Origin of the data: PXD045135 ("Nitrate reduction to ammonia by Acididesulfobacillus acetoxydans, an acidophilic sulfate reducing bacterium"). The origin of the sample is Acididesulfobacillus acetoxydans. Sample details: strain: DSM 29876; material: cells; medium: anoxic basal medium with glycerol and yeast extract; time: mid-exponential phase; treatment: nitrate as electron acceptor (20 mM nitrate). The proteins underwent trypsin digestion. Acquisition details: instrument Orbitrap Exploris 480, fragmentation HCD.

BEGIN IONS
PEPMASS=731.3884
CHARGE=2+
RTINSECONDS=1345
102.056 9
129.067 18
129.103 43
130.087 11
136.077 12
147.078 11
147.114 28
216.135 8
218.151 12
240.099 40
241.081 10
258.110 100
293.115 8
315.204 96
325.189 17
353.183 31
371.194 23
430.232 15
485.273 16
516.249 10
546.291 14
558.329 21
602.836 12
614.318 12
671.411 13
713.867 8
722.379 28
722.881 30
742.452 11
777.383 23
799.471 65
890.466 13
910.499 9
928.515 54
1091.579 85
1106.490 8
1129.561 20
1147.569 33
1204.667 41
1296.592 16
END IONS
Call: EQIYEGAIKDPAK - confident
PTMs: none; Formula: C65H104N16O22; Calculated mass: 1460.7511 Da; Error: +7.6 ppm; Bond coverage: 11 of 12; Protein: CO-methylating acetyl-CoA synthase (DEACI_1304, A0A8S0WGF2); Protein's organism: Acididesulfobacillus acetoxydans; Observed mass: 1460.762 Da; Cleavage: one end was not made by the enzyme; Order not shown by the fragments: E1-Q2
Fragment ions:
a1: 102.056
int GA: 129.067
y1-H2O: 129.103
y1-NH3: 130.087
imm Y: 136.077
y1: 147.114
y2: 218.151
b2-H2O: 240.099
b2-NH3: 241.081
b2: 258.110
int YE: 293.115
y3: 315.204
b3-H2O: 353.183
b3: 371.194
y4: 430.232
b4-H2O: 516.249
y10(2+): 546.291
y5: 558.329
y11(2+): 602.836
y6: 671.411
precursor-H2O(2+): 722.379
precursor-H2O(2+) isotope: 722.881
y7: 742.452
y8: 799.471
y9-H2O: 910.499
y9: 928.515
y10: 1091.579
b10-H2O: 1129.561
b10: 1147.569
y11: 1204.667